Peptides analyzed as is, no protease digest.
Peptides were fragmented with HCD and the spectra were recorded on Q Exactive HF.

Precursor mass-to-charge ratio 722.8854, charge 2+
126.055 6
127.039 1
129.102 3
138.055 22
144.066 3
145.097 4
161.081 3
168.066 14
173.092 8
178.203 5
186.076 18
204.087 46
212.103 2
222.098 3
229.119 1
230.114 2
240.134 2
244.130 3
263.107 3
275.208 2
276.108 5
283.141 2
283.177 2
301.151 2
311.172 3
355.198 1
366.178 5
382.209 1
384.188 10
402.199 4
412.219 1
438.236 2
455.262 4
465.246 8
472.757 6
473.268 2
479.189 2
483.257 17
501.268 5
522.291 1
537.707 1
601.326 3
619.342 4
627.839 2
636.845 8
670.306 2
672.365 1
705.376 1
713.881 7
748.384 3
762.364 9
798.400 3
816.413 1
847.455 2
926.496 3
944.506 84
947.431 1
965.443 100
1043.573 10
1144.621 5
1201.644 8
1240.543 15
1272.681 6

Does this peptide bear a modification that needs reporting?
No, none to report.

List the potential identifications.
TAAGTVPVEGTGEKK (99%)

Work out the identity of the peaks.
  129.10 y1-H2O
  145.10 a2
  173.09 b2
  212.10 AGT-H2O internal
  229.12 VE internal
  230.11 AGT internal
  244.13 b3
  275.21 y2
  283.14 b4-H2O
  301.15 b4
  355.20 GTVP internal
  384.19 b5-H2O
  402.20 b5
  472.76 y9++
  483.26 b6-H2O
  501.27 b6
  522.29 y10++
  601.33 y12++
  619.34 y6
  627.84 y13-H2O++
  636.85 y13++
  672.37 y14++
  713.88 prec-H2O++
  748.38 y7
  847.46 y8
  926.50 y9-H2O
  944.51 y9
  1043.57 y10
  1144.62 y11
  1201.64 y12
  1272.68 y13

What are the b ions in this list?
b2, b3, b4, b5 and b6.